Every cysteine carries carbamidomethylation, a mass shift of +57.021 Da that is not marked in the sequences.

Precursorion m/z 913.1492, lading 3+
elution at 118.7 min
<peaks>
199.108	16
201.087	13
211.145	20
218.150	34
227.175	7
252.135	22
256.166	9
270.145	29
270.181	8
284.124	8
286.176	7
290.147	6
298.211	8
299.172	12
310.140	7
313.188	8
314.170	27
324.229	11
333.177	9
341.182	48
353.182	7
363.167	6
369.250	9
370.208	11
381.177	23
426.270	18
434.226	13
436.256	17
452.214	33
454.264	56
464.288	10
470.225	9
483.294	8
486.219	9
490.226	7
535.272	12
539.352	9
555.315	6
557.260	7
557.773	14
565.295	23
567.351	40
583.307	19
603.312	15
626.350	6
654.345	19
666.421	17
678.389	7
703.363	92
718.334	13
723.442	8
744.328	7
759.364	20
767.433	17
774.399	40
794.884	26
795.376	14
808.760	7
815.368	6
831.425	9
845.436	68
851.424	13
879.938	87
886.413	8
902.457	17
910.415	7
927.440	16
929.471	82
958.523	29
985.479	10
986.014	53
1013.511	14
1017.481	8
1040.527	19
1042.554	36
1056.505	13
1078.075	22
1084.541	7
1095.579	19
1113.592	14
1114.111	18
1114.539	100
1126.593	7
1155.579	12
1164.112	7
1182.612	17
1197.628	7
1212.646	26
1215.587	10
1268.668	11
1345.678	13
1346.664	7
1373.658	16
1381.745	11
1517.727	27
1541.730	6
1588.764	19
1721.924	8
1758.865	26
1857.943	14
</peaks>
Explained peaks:
199.108 int. PT
201.087 int. AE
218.150 y2
227.175 int. LI
252.135 int. PTA-H2O
256.166 int. AAL
270.145 int. PTA
270.181 int. IVG
286.176 a3
298.211 int. ALI
299.172 int. GLAG
314.170 b3
333.177 y3
341.182 int. PTAA
369.250 int. AALI
434.226 y4
454.264 int. PTAAL
486.219 int. PATTD
535.272 y5
555.315 a6
557.260 int. PATTDA
565.295 b6-H2O
567.351 int. PTAALI
583.307 b6
626.350 a7
654.345 b7
703.363 y7
759.364 y15 2+
767.433 b8
774.399 y8
794.884 y16 2+
808.760 y25 3+
845.436 y9
851.424 y17 2+
879.938 y18 2+
929.471 y19 2+
958.523 y10
986.014 y20 2+
1042.554 y21 2+
1078.075 y22 2+
1095.579 y11
1113.592 y23 2+
1164.112 y24 2+
1182.612 y12
1212.646 y25 2+
1345.678 y13
1517.727 y15
1588.764 y16
1758.865 y18
1857.943 y19
Interpretation: LAEPTAALIVGLAGDYSHIAAPATTDAK (very strong)
Elemental formula: C122H197N31O40; Calculated mass: 2736.4334 Da; Matched intensity: 65%; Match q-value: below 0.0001; From protein: Electron transfer flavoprotein subunit alpha (etfA, P38974); Position in protein: 69-96; Neutral mass: 2736.426 Da; Order taken from the database: L1-E3, G14-D15, P22-A23, A27-K28

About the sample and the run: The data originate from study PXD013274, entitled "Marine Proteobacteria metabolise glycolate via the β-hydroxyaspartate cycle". organism=Paracoccus denitrificans PD1222. Sample conditions: strain: PD1222; material: cells; time: mid-exponential phase; extract: SDS lysate, tryptic peptides (SP3). Proteolytic enzyme: trypsin. Note that the instrument was Q Exactive.